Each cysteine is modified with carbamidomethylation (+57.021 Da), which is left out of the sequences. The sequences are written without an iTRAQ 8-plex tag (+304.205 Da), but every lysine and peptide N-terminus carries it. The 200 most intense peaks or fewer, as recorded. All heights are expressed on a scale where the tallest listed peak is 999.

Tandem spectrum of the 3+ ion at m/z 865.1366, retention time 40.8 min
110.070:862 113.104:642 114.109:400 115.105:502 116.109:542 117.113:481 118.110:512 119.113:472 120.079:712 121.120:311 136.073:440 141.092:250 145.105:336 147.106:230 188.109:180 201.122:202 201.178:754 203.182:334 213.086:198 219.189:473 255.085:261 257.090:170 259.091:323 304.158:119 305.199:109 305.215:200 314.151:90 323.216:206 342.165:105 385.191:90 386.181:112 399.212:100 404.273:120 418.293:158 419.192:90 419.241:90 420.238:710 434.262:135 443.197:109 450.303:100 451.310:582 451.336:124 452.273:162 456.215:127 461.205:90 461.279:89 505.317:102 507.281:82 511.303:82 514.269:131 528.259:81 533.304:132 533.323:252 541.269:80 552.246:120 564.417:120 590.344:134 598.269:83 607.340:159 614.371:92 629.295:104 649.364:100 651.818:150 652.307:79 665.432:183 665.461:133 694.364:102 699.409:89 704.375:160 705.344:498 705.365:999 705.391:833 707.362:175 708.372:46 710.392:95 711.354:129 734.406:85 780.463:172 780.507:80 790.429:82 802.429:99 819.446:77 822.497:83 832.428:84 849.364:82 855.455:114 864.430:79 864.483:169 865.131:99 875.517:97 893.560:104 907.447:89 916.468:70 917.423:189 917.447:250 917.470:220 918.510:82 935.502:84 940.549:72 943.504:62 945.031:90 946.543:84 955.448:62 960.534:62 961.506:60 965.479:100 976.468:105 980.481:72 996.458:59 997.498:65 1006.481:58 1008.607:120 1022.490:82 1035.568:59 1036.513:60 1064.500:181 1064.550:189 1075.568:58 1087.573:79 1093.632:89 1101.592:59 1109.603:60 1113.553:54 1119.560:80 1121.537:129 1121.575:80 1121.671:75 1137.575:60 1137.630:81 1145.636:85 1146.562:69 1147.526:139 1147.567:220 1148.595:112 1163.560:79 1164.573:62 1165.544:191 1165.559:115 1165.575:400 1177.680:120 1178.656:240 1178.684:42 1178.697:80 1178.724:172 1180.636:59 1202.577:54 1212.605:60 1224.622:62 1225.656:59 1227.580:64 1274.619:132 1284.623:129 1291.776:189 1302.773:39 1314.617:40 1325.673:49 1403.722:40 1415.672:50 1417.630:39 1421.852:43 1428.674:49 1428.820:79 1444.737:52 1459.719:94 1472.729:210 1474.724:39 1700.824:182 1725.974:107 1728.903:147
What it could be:
#1 DIGDPDFTHIGIDIN(+0.98)TLK - 99%
Modifications: deamidation on N15
Elemental formula: C102[13C]14H185N27[15N]2O37
Monoisotopic mass: 2592.3897 Da
Share of listed intensity explained: 38%
Bond coverage: 15 of 17
Peak annotations:
- y1 +K, 451.310
- y3 +TL, 665.461
- y4 +N(+0.98), 780.463
- y5 +I, 893.560
- y6 +D, 1008.607
- y7 +I, 1121.671
- y9 +IG, 1291.776
- y10 +H, 1428.820
- y14++, 945.031
- y17++ +IGD, 1087.573
- b1 +D, 420.238
- b2 +I, 533.323
- b3 +G, 590.344
- b4 +D, 705.365
- b5 +P, 802.429
- b6 +D, 917.447
- b7 +F, 1064.500
- b8 +T, 1165.575
- b9++ +H, 651.818
- b11 +IG, 1472.729
- b13 +ID, 1700.824
- b8-H2O, 1147.567
- b9-H2O, 1284.623
- b16-H2O++, 1006.481
- a8, 1137.575
- a11, 1444.737
- prec+++, 865.131
- int(FTH), 386.181
- int(PDFT), 461.205
- imm H, 110.070
- reporter, 113.104
- reporter, 114.109
- reporter, 115.105
- reporter, 116.109
- reporter, 117.113
- reporter, 118.110
- reporter, 119.113
- reporter, 121.120

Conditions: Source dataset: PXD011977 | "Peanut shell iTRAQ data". The sample material stems from Arachis hypogaea. Sample conditions: run type: fraction series; material: shell; extract: high-pH reversed-phase peptide fraction; itraq channels: mixed treatment conditions. Protein digestion was performed with trypsin. MS instrument: TripleTOF 5600.